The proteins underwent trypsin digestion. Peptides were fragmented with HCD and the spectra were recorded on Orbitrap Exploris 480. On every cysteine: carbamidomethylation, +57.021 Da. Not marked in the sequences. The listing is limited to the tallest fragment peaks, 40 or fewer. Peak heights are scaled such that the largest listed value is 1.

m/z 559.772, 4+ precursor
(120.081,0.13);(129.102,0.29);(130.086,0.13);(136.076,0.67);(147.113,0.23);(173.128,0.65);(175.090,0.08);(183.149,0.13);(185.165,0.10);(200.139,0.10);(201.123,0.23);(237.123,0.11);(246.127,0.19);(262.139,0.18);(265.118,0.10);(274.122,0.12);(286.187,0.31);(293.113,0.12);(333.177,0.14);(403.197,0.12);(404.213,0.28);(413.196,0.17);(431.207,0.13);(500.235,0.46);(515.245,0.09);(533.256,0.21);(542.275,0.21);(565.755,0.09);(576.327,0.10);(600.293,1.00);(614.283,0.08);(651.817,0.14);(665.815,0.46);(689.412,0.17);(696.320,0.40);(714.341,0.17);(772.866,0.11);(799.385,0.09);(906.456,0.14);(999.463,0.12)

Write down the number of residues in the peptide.
Number of residues: 19.

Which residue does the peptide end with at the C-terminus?
K, that is, lysine.

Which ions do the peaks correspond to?
129.10 y1-18, 130.09 y1-17, 136.08 Imm-Y, 147.11 y1, 173.13 a2, 201.12 b2, 262.14 y2, 265.12 EY-28 internal, 293.11 EY internal, 333.18 y3, 404.21 y4, 515.25 y5-18, 533.26 y5, 600.29 b10^2+, 665.82 b11^2+, 696.32 y6, 714.34 b12^2+, 906.46 y8

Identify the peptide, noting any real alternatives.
{"SLAEYIRHNDMPIYEAADK": 0.99}